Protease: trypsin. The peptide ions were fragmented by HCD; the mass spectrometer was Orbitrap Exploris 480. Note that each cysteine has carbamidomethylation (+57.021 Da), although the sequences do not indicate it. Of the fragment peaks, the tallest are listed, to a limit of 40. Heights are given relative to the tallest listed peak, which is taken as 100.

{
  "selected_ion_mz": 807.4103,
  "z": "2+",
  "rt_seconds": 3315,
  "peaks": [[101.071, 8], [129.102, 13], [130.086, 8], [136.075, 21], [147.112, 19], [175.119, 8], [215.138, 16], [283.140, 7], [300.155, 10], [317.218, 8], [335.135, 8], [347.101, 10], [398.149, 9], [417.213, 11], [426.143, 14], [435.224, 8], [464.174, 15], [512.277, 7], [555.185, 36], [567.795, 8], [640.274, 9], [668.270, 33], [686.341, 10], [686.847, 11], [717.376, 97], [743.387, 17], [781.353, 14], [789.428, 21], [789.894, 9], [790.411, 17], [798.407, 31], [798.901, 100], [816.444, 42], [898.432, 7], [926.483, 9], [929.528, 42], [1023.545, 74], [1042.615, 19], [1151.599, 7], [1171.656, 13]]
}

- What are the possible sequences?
  ELGYQPHTLEEGIK
ID confidence: 0.99
Competing matches: none close

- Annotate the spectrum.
  y1 = 147.112, y3 = 317.218, y7 = 789.428, y8 = 926.483, y9 = 1023.545, y9++ = 512.277, y10 = 1151.599, y12++ = 686.341, b3 = 300.155, y1-H2O = 129.102, y1-NH3 = 130.086, y10-NH3++ = 567.795, a2 = 215.138, p-H2O++ = 798.407, p-NH3++ = 798.901, immonium Q = 101.071, immonium Y = 136.075, y12++ iso1 = 686.847

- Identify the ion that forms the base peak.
  Ion: p-NH3++. m/z: 798.901. Corresponds to the whole peptide after loss of ammonia.

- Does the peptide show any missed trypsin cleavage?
  None were missed.

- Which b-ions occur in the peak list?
  b3.

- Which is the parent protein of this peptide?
  dTDP-4-dehydrorhamnose reductase (HMPREF2531_02184, A0A139LIB7, Bacteroides intestinalis), residues 283 to 296; the same sequence is also encoded elsewhere (other genes: 2).